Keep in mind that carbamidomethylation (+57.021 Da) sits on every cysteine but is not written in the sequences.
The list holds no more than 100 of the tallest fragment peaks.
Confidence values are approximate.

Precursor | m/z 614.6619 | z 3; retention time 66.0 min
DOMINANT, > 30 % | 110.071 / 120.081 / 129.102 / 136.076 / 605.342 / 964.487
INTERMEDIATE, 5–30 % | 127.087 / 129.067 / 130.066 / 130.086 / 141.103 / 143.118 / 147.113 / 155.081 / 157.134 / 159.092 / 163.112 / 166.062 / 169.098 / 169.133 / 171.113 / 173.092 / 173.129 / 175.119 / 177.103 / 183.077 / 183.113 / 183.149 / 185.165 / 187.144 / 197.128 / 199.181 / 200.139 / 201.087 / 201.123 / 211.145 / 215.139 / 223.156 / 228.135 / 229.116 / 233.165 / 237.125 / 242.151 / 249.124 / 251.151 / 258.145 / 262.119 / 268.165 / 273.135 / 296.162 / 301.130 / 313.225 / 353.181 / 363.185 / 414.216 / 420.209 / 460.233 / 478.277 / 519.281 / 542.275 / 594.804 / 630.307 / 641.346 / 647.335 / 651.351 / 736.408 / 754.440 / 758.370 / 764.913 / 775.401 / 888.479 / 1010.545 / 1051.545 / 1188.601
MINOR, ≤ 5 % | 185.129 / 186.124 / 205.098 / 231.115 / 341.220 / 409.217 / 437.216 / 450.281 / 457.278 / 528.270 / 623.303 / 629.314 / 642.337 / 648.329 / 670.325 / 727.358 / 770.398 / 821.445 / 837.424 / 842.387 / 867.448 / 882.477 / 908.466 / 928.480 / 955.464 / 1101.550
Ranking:
* EAIGAVIHYLQQVGSEK, very strong
Molecular formula: C82H132N22O26 | Monoisotopic mass: 1840.9683 Da | Intensity explained: 44% | Backbone bonds with an ion: 13 of 16 | Source protein: Neurochondrin (NCDN, G1T4X0) | Residues: 370-386 | Order not fixed by the main ion series: E1-A2, A5-V6, S15-E16
Assigned peaks:
ion	m/z
y1	147.113
y3	363.185
y4	420.209
y5	519.281
y6	647.335
y7	775.401
y8	888.479
y9	1051.545
y10	1188.601
y10^2	594.804
y11^2	651.351
y13^2	736.408
y14^2	764.913
y15^2	821.445
b2	201.087
y1-H2O	129.102
y1-NH3	130.086
y2-H2O	258.145
y2-NH3^2	130.066
y6-NH3	630.307
y7-NH3	758.370
y11-H2O^2	642.337
b2-H2O	183.077
b3-H2O	296.162
b4-H2O	353.181
a2	173.092
int GAV	228.135
int AIG	242.151
int IGAV	341.220
int IHY	414.216
int HYLQ	542.275
imm. H	110.071
imm. Y	136.076

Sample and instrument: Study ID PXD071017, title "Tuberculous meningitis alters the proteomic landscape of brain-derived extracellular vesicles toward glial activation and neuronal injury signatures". Sample organism: Oryctolagus cuniculus. Conditions of this sample: material: brain-derived extracellular vesicles. Protease for the digest: trypsin. Recorded on Orbitrap Exploris 240.